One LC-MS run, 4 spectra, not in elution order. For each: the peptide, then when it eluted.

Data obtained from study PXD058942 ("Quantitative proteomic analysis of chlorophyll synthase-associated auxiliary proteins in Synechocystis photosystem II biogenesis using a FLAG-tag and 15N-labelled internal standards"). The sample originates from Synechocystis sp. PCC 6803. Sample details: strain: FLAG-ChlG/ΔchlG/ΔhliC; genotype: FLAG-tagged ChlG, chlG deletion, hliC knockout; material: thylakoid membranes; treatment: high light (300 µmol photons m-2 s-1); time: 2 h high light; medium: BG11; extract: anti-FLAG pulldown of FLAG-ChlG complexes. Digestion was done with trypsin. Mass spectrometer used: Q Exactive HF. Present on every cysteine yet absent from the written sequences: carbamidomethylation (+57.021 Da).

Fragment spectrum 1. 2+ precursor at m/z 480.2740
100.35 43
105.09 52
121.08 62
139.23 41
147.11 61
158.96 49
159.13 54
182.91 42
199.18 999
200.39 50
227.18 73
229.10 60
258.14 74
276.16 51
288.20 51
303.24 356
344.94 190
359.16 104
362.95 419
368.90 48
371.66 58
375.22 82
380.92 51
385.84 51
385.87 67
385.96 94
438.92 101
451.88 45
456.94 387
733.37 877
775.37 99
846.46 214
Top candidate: LLGSVDVEK (confident, 99%)
Identified fragments: {"147.11": "y1+", "276.16": "y2+", "375.22": "y3+", "733.37": "y7+", "846.46": "y8+", "227.18": "b2+", "258.14": "y2-H2O+", "199.18": "a2+", "359.16": "internal GSVD"}
RT (min): 37.2

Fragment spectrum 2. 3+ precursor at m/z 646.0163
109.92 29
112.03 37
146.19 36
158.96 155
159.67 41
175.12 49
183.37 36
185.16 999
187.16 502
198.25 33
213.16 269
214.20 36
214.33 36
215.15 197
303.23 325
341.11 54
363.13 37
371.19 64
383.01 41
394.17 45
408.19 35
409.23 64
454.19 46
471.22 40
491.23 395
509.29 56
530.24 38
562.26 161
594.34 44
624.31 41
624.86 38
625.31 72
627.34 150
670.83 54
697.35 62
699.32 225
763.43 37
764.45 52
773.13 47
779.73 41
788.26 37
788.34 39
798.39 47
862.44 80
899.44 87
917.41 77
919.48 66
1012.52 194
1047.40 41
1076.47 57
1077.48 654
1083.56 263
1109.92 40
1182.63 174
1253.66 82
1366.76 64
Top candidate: VLGNGELAVALTVHAPCSK (confident, 99%)
Identified fragments: {"394.17": "y3+", "491.23": "y4+", "562.26": "y5+", "699.32": "y6+", "798.39": "y7+", "899.44": "y8+", "1012.52": "y9+", "1083.56": "y10+", "1182.63": "y11+", "1253.66": "y12+", "627.34": "y12++", "1366.76": "y13+", "862.44": "y17++", "213.16": "b2+", "185.16": "a2+", "371.19": "internal GELA"}
RT (min): 49.5

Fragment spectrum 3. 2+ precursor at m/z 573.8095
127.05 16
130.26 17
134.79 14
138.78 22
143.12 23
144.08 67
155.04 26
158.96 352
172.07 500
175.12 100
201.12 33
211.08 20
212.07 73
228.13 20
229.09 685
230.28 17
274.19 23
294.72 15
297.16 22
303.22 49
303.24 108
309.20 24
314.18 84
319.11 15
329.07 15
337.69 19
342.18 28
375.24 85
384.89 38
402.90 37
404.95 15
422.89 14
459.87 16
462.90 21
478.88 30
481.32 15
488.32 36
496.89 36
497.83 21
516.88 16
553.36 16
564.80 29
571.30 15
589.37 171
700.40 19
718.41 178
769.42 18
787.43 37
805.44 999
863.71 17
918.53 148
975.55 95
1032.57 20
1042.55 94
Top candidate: NGGISETITVR (confident, 99%)
Identified fragments: {"175.12": "y1+", "274.19": "y2+", "375.24": "y3+", "488.32": "y4+", "589.37": "y5+", "718.41": "y6+", "805.44": "y7+", "918.53": "y8+", "975.55": "y9+", "1032.57": "y10+", "172.07": "b2+", "229.09": "b3+", "342.18": "b4+", "700.40": "y6-H2O+", "787.43": "y7-H2O+", "155.04": "b2-NH3+", "211.08": "b3-H2O+", "212.07": "b3-NH3+", "144.08": "a2+", "314.18": "a4+", "564.80": "precursor-H2O++", "201.12": "internal IS", "228.13": "internal GGI"}
RT (min): 36.9

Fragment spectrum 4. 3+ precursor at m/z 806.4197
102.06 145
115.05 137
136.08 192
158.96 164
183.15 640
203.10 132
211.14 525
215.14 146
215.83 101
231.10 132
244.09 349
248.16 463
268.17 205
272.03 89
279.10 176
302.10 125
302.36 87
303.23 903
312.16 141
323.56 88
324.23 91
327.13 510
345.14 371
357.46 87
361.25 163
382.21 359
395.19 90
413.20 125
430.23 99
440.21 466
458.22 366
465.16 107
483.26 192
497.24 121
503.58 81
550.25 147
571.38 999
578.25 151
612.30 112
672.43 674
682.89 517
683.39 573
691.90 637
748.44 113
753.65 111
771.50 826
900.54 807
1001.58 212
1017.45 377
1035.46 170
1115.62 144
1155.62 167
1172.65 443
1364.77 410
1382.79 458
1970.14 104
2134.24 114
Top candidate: GGETLGEDYLPLGNTEVTPIITK (confident, 99%)
Identified fragments: {"248.16": "y2+", "361.25": "y3+", "571.38": "y5+", "672.43": "y6+", "771.50": "y7+", "900.54": "y8+", "1001.58": "y9+", "1115.62": "y10+", "1172.65": "y11+", "1382.79": "y13+", "691.90": "y13++", "748.44": "y14++", "115.05": "b2+", "244.09": "b3+", "345.14": "b4+", "458.22": "b5+", "1035.46": "b10+", "1155.62": "y11-NH3+", "1364.77": "y13-H2O+", "682.89": "y13-H2O++", "683.39": "y13-NH3++", "327.13": "b4-H2O+", "440.21": "b5-H2O+", "497.24": "b6-H2O+", "1017.45": "b10-H2O+", "430.23": "a5+", "183.15": "internal LP-CO", "203.10": "internal ET-CO", "211.14": "internal LP", "215.14": "internal TL", "231.10": "internal ET", "268.17": "internal PLG", "279.10": "internal DY", "302.10": "internal GED", "324.23": "internal LPL", "382.21": "internal PLGN", "465.16": "internal GEDY", "483.26": "internal PLGNT", "612.30": "internal PLGNTE", "102.06": "E immonium", "136.08": "Y immonium"}
RT (min): 63.9